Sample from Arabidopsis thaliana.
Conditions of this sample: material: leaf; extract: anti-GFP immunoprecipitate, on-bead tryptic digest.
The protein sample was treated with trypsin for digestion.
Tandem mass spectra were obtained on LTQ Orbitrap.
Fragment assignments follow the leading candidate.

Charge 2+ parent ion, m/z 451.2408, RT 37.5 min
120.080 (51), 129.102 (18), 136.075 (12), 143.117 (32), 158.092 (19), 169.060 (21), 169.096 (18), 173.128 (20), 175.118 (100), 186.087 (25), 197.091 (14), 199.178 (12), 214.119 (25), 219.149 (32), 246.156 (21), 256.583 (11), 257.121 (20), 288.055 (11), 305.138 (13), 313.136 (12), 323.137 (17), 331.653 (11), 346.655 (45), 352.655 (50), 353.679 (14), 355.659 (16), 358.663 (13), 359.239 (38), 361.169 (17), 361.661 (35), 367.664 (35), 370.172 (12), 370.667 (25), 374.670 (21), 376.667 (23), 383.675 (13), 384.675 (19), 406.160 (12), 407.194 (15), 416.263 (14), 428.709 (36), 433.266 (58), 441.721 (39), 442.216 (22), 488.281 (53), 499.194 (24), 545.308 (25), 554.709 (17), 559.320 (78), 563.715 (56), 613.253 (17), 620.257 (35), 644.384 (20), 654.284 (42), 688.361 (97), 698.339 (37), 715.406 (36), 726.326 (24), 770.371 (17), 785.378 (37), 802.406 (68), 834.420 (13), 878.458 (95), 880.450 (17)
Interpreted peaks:
  158.09 y(1)-NH3
  175.12 y(1)
  197.09 b(2)-NH3
  214.12 b(2)
  246.16 y(2)
  359.24 y(3)
  488.28 y(4)
  559.32 y(5)
  688.36 y(6)
  785.38 y(7)-NH3
  802.41 y(7)
Shortlist:
- VNEAELAR: very high
Share of listed intensity explained: 29%
Backbone bonds with an ion: 7 of 7